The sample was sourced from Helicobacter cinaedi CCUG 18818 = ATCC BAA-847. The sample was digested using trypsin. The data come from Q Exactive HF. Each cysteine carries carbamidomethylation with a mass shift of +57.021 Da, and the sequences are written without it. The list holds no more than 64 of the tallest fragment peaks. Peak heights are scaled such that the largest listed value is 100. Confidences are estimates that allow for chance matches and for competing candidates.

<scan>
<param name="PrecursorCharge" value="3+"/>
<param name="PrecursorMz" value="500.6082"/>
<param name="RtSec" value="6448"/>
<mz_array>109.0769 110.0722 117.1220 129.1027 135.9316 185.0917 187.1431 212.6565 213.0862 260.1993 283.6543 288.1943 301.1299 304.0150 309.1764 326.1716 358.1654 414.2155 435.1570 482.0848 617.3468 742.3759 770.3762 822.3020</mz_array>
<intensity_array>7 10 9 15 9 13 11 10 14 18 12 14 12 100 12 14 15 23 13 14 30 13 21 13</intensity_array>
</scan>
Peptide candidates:
- IYHLNEIIDELK (0.90)
PTMs: none
Calculated mass: 1498.8031 Da
Matched intensity: 31%
Cleavages seen: 4 of 11
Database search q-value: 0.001
Protein match: Patatin family phospholipase (HCBAA847_0958, A0AAI8MME8)
Protein positions: 363-374
Neutral mass: 1498.803 Da
Residues whose order the peaks leave open: I1-H3, L4-E6, I8-E10, L11-K12
What each peak is: 110.0722 is immonium H, 129.1027 is y1-H2O, 260.1993 is y2, 309.1764 is y5++, 414.2155 is b3, 617.3468 is y5, 770.3762 is b6